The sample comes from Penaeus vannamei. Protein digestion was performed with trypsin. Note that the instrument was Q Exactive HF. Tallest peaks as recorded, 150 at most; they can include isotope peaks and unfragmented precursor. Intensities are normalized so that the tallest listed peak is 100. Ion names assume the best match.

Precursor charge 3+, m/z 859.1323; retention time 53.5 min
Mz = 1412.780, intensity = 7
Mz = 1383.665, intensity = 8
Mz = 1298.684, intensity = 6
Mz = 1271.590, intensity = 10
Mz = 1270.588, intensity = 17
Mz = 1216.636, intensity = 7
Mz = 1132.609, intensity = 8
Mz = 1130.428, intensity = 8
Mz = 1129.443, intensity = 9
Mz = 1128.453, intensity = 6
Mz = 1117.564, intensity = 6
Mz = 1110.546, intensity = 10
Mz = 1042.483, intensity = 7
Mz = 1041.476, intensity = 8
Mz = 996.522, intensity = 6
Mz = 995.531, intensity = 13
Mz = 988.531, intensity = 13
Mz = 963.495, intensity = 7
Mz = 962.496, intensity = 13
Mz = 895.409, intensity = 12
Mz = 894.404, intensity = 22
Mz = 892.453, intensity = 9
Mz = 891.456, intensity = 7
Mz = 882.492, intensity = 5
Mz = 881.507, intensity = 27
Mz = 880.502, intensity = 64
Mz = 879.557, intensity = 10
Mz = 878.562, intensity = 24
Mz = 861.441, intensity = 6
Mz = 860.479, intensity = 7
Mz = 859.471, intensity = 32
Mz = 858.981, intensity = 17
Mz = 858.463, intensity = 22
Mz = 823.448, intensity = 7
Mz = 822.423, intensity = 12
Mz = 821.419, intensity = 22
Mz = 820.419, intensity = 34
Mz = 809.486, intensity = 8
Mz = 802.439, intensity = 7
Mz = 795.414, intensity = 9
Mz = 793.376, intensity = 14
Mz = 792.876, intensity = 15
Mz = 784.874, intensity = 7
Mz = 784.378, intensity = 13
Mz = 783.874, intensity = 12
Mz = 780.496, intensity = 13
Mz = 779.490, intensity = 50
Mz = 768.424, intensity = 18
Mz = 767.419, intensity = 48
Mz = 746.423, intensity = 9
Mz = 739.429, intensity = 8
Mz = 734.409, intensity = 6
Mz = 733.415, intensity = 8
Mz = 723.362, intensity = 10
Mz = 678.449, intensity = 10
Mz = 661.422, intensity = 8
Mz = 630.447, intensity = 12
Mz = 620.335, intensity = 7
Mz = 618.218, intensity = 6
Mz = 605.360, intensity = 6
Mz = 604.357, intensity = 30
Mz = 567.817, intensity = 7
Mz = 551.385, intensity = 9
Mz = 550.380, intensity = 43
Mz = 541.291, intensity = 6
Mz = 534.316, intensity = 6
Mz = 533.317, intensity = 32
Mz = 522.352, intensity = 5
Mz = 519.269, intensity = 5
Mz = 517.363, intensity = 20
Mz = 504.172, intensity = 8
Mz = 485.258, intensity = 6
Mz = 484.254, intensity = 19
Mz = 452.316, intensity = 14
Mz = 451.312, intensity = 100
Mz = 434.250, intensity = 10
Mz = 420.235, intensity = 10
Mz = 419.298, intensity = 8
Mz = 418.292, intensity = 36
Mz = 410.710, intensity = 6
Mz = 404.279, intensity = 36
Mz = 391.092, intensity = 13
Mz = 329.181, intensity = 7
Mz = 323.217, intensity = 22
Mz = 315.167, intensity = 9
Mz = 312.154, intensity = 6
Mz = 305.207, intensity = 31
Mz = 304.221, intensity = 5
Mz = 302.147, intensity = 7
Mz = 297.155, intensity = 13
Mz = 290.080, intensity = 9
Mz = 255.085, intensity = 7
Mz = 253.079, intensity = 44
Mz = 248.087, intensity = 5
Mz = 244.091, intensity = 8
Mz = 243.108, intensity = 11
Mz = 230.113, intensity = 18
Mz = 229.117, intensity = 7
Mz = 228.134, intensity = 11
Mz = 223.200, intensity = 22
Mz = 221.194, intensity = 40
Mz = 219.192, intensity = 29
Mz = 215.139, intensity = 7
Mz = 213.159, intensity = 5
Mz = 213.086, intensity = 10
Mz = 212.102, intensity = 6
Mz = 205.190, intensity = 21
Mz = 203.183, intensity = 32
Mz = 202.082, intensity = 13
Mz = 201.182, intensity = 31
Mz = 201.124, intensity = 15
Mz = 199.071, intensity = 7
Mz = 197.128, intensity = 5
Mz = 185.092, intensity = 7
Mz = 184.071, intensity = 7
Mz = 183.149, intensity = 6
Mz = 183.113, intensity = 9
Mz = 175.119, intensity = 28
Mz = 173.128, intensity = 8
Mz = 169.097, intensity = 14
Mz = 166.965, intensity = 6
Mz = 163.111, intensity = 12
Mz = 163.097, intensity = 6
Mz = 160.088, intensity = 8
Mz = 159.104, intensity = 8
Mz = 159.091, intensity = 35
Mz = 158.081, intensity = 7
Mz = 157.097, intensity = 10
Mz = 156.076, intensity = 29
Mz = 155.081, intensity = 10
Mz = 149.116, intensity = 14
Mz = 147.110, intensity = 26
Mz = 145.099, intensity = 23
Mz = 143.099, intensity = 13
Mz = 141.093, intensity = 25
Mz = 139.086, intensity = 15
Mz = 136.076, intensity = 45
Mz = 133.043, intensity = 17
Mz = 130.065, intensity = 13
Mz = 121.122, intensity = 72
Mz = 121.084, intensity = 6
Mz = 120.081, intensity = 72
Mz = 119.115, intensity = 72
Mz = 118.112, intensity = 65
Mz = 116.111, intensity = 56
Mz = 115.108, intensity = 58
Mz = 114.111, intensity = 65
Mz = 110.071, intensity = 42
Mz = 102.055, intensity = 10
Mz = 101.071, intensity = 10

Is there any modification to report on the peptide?
Yes, the peptide has an iTRAQ 8-plex tag on the N-terminus, deamidation on N6, deamidation on N7, carbamidomethylation on C8 and an iTRAQ 8-plex tag on K17.

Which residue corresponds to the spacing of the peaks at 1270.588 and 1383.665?
Between the peaks lies a gap of 113.077, matching leucine or isoleucine (L/I), for which the residue mass is 113.084.

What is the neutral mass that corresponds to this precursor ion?
2574.375 Da, where the mass equals 3 times (m/z − 1.00728).

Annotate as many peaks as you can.
451.312: y1 +K[iTRAQ8plex]
550.380: y2 +V
678.449: y3 +Q
779.490: y4 +T
878.562: y5 +V
733.415: y10^2
418.292: b1 +[iTRAQ8plex]-L
533.317: b2 +D
604.357: b3 +A
767.419: b4 +Y
880.502: b5 +I
995.531: b6 +N[Deamidated]
1110.546: b7 +N[Deamidated]
1270.588: b8 +C[Carbamidomethyl]
1383.665: b9 +L
661.422: y3-NH3
739.429: a4
297.155: int LNS-H2O
315.167: int LNS
329.181: int VTQ
391.092: int N[Deamidated]N[Deamidated]C[Carbamidomethyl]
504.172: int IN[Deamidated]N[Deamidated]C[Carbamidomethyl]
101.071: imm Q
133.043: imm C(cam)
136.076: imm Y
114.111: tag reporter
115.108: tag reporter
116.111: tag reporter
118.112: tag reporter
119.115: tag reporter
121.122: tag reporter
419.298: b1+i
452.316: y1+i
534.316: b2+i
551.385: y2+i
605.360: b3+i
768.424: b4+i
780.496: y4+i
879.557: y5+i
881.507: b5+i
1271.590: b8+i

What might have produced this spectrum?
[iTRAQ8plex]-LDAYIN[Deamidated]N[Deamidated]C[Carbamidomethyl]LNSLVTQVK[iTRAQ8plex]
Match confidence: 0.99

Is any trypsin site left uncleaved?
Missed cleavages: none.

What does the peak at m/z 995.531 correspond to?
For m/z 995.531, the assignment is b6: the first 6 residues (LDAYIN), charge 1+.

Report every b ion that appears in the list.
b1, b2, b3, b4, b5, b6, b7, b8 and b9.